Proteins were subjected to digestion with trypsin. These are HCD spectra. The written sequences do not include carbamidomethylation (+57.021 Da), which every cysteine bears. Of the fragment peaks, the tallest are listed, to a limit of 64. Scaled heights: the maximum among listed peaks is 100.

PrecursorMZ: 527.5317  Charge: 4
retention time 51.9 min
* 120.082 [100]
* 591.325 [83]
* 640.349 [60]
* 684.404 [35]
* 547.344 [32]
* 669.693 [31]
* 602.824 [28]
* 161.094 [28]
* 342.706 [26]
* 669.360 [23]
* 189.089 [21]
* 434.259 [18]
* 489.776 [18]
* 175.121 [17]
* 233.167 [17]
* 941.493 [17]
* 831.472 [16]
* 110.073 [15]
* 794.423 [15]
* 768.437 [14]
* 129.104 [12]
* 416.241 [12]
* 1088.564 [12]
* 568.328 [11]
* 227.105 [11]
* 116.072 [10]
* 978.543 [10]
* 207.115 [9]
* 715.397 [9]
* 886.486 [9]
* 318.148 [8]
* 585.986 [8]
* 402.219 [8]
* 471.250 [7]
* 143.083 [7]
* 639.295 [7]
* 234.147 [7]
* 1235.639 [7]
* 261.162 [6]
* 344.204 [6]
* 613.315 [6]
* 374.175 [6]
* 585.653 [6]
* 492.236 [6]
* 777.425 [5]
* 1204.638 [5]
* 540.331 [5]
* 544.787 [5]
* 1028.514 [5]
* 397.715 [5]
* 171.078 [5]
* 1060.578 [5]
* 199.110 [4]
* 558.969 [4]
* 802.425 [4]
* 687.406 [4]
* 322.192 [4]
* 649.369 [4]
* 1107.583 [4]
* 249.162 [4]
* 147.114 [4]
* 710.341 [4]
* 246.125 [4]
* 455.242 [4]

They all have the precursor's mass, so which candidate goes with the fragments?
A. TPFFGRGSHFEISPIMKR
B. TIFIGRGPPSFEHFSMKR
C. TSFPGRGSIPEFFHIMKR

Candidate C.

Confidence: secure
Marked peaks: 110.073 = immonium H, 120.082 = immonium F, 161.094 = a2, 171.078 = b2-H2O, 175.121 = y1, 189.089 = b2, 199.110 = int PE-CO, 227.105 = int PE, 318.148 = b3-H2O, 342.706 = y5++, 374.175 = int PEF, 402.219 = y9+++, 416.241 = y6++, 434.259 = y3, 455.242 = int PGRGS, 489.776 = y7++, 547.344 = y4, 558.969 = y14+++, 568.328 = int PGRGSI, 591.325 = y15+++, 602.824 = y9++, 640.349 = y16+++, 669.360 = y17+++, 669.693 = y17+++ 13C, 684.404 = y5, 831.472 = y6, 886.486 = y15++, 978.543 = y7, 1107.583 = y8, 1204.638 = y9